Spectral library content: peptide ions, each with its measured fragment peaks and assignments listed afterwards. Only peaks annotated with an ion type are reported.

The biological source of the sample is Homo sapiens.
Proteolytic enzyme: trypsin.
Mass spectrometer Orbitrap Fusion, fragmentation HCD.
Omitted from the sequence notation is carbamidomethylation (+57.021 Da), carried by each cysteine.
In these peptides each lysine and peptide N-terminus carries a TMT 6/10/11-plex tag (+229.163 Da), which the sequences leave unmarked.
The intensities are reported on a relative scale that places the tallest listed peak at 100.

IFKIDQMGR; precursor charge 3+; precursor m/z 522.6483
120.081, 32 "Imm-F" / 158.092, 11 "y_1-NH3" / 175.119, 27 "y_1" / 230.170, 72 "intact tag" / 315.259, 15 "a_1" / 343.254, 26 "b_1" / 480.836, 10 "b_4^2+" / 491.240, 65 "y_4" / 538.349, 100 "b_5^2+" / 602.380, 33 "b_6^2+"
612.342, 39 "y_8^2+" / 667.897, 16 "b_7^2+" / 696.405, 18 "b_8^2+"
Match probability: 99%

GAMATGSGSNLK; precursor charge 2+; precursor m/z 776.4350
230.170, 100 "intact tag" / 287.191, 15 "b_1" / 330.233, 16 "a_2" / 358.228, 33 "b_2" / 376.275, 51 "y_1" / 461.275, 10 "a_3" / 489.269, 40 "b_3" / 489.359, 18 "y_2" / 560.307, 51 "b_4" / 661.356, 30 "b_5"
718.372, 13 "b_6" / 747.457, 16 "y_5" / 767.429, 34 "p-H2O^2+" / 767.931, 41 "p-H2O^2+ iso1" / 805.408, 13 "b_7" / 834.493, 15 "y_6" / 862.426, 10 "b_8" / 891.512, 38 "y_7" / 992.561, 41 "y_8" / 1176.588, 28 "b_11"
1194.625, 31 "y_10"
Match probability: 99%